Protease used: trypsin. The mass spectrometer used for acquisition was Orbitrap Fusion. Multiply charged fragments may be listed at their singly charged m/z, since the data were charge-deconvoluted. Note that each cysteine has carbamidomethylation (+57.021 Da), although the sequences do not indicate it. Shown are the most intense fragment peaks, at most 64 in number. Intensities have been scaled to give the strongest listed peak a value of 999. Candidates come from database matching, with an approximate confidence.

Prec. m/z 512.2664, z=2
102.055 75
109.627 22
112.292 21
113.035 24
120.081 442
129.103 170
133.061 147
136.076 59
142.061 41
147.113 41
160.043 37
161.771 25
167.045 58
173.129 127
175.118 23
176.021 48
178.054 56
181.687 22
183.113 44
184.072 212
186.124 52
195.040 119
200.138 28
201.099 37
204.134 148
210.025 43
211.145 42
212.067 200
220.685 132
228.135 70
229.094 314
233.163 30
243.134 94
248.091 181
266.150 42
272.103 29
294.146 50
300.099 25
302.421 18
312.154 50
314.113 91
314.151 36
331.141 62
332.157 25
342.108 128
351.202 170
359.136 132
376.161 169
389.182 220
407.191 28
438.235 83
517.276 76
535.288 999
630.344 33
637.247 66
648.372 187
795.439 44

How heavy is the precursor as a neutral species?
Applying (m/z − 1.00728) × 2 yields 1022.518 Da.

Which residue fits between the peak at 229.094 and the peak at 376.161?
The difference is 147.067, which corresponds to phenylalanine (F), residue mass 147.068.

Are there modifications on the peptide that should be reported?
Modifications to report: none.

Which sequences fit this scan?
NNFLPSFGK
Conf.: firm

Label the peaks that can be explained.
120.081: imm. F
129.103: y1-H2O
147.113: y1
186.124: y2-H2O
201.099: a2
204.134: y2
211.145: int(LP)
212.067: b2-NH3
229.094: b2
351.202: y3
359.136: b3-NH3
376.161: b3
389.182: int(PSFG)
438.235: y4
517.276: y5-H2O
535.288: y5
648.372: y6
795.439: y7

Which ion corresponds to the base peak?
It is y5 at m/z 535.288: the last 5 residues (PSFGK), charge 1+.